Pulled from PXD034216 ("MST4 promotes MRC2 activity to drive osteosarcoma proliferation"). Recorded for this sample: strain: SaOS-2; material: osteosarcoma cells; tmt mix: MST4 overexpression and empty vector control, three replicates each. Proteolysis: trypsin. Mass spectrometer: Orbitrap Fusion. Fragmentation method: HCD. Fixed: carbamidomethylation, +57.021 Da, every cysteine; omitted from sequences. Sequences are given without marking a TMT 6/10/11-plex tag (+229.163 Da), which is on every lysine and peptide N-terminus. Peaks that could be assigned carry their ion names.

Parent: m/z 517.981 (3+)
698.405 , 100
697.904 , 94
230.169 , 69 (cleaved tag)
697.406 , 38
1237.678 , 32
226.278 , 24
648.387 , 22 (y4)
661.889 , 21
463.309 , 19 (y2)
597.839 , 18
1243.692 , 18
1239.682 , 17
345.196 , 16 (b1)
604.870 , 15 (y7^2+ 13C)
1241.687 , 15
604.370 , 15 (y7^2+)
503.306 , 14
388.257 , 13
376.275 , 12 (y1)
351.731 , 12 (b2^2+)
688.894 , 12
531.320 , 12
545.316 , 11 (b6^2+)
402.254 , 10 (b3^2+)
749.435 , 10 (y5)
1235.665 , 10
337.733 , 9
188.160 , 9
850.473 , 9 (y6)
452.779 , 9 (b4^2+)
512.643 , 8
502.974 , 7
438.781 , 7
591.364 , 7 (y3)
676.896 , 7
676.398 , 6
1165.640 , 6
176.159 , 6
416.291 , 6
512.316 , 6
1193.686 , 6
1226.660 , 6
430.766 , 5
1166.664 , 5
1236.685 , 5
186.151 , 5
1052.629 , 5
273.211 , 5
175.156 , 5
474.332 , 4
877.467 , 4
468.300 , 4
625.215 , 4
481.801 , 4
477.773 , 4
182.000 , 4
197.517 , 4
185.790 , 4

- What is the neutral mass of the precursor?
  From (m/z − 1.00728) × 3 we get 1550.921 Da.

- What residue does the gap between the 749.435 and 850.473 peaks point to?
  The spacing of 101.038 matches threonine (T), whose residue mass is 101.048.

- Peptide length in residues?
  The peptide has 8 residues.

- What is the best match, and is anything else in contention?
  * DKTTGQSK (99%)